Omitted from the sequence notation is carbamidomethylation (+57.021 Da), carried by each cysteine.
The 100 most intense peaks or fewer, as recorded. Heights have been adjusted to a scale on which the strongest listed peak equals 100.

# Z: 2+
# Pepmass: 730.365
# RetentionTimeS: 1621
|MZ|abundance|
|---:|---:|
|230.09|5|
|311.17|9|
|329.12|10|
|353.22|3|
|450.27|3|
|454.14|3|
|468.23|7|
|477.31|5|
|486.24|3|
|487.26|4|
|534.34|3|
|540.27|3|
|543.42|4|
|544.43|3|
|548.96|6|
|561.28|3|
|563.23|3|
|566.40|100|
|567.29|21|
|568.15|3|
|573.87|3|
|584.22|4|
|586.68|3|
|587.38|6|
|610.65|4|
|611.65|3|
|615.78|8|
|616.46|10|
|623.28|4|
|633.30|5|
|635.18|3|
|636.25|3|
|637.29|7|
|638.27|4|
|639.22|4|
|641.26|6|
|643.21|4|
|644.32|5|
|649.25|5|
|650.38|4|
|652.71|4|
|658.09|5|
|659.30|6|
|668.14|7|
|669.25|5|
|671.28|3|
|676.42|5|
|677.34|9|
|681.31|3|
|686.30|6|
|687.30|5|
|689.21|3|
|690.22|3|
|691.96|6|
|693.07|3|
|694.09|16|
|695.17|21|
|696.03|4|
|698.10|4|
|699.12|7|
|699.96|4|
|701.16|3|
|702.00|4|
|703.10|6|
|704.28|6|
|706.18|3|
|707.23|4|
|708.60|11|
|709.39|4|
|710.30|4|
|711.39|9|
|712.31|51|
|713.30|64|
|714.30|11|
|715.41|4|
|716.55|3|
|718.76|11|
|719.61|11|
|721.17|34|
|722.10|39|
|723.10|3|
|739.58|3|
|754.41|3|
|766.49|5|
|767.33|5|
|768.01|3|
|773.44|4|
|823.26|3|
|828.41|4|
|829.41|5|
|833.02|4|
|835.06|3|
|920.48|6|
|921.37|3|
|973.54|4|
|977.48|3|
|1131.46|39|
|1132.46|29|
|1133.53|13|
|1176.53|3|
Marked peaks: 566.40 [y12^2 or y5], 1131.46 [y12], 721.17 [precursor-H2O^2], 1132.46 [y12 iso1], 329.12 [b3], 311.17 [b3-H2O], 615.78 [y13^2], 920.48 [y9], 230.09 [b2], 921.37 [y9 iso1], 540.27 [b6], 977.48 [y10]
Best hit: QTVPGGPSVACSTAK, toss-up
Neutral mass: 1458.715 Da

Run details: Enzyme: trypsin. Method used for fragmentation: CID. The fragment scans are low resolution (about ±0.5 m/z).